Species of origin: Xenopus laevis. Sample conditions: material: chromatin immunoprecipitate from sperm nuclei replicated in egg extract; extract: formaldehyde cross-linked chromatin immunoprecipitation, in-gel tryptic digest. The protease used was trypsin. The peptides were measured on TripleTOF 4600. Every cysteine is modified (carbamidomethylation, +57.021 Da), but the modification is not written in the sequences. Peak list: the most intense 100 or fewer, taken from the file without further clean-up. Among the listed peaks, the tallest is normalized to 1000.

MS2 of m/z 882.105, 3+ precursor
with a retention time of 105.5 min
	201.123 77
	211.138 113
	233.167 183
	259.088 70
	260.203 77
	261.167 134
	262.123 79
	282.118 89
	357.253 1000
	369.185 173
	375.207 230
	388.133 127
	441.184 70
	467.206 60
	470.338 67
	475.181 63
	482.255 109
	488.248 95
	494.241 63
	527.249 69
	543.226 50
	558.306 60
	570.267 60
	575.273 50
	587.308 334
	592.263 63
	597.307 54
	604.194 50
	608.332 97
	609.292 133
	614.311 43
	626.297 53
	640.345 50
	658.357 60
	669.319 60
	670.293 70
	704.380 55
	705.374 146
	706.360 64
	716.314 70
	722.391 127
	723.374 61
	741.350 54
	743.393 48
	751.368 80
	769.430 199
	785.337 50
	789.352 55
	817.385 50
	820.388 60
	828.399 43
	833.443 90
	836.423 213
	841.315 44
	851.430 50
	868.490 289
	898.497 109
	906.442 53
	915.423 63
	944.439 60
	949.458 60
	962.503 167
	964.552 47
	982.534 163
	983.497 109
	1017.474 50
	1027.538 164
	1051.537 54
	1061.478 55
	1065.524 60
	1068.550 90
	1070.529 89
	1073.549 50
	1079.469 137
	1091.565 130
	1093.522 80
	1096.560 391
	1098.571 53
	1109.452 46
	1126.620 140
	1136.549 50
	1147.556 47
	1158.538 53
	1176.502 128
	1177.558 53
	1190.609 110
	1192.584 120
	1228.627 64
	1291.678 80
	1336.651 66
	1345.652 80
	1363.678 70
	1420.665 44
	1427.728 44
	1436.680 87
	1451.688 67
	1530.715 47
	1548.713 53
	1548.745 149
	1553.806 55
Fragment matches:
260.203: y2
357.253: y3
470.338: y4
833.443: y7
962.503: y8
1190.609: y10
1291.678: y11
1451.688: y12
1548.745: y13
1192.584: y21 2+
261.167: b2
375.207: b3
868.490: b8
982.534: b9
1096.560: b10
597.307: b11 2+
906.442: b16 2+
898.497: y8-CH4SO
1027.538: y9-CH4SO
1530.715: y13-H2O
558.306: b5-NH3
1436.680: b13-H2O
1079.469: b19-NH3 2+
233.167: a2
Peptide candidates: {"LFNISGHVNNPCTVEEEM(+15.99)SIPLK": 0.90}
Molecular formula: C114H182N30O38S2 | Calculated mass: 2643.2673 Da | Explained intensity: 40% | Protein match: NADH dehydrogenase [ubiquinone] flavoprotein 1, mitochondrial (ndufv1.L, Q8AVD7) | Position in protein: 281-303 | Precursor neutral mass: 2643.293 Da